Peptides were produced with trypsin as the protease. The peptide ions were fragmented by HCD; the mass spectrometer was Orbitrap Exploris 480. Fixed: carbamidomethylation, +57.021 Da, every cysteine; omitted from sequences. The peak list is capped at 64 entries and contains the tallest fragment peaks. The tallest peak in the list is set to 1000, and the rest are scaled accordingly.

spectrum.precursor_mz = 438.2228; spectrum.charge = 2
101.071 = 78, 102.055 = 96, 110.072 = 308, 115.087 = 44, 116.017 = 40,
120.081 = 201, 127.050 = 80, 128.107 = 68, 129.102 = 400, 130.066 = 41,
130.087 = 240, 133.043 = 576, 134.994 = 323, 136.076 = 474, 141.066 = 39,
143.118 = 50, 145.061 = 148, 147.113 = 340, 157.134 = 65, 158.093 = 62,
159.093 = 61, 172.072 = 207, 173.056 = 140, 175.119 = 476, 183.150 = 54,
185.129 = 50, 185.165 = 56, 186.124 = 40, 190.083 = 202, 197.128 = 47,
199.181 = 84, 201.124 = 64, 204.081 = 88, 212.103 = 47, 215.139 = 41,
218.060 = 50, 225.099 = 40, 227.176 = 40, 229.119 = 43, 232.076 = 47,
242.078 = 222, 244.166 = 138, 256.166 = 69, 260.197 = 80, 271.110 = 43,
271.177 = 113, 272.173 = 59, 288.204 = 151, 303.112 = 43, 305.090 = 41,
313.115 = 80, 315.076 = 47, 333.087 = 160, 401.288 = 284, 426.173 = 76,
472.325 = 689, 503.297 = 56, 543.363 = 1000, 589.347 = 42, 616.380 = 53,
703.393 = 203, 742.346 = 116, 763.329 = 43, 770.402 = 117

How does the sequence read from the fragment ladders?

The neutral mass of the precursor (m/z 438.2228, 2+) is 874.431 Da.

y ladder as read from the C-terminus, with water plus a proton (19.018) as the base:
y1 175.119: +156.101 = R
y2 288.204: +113.085 = L/I
y3 401.288: +113.084 = L/I
y4 472.325: +71.037 = A
y5 543.363: +71.038 = A
y6 703.393: +160.030 = C(+57.02)
From the last y ion up to MH+: 172.05 = a gap (could be D + G, in either order)

The b ladder begins at 1.007 (a proton) and is read from the N-terminus:
b2 173.056: +172.049 = a gap (could be D + G, in either order)
b3 333.087: +160.031 = C(+57.02)

So far the sequence reads {172.049}CAALLR, with masses in place of the unread parts. L = Leu or Ile.

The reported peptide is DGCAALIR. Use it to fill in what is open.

172.049: DG, 172.048 by calculation
Whole peptide: calculated 874.433 Da, measured 874.431.

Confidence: firm, 99%
Fragment matches: 543.363 y5; 472.325 y4; 133.043 Imm-C(cam); 175.119 y1; 401.288 y3; 703.393 y6; 333.087 b3; 288.204 y2; 145.061 a2; 173.056 b2; 271.177 y2-NH3; 256.166 internal AAL; 158.093 y1-NH3; 315.076 b3-H2O; 303.112 internal CAA; 305.090 a3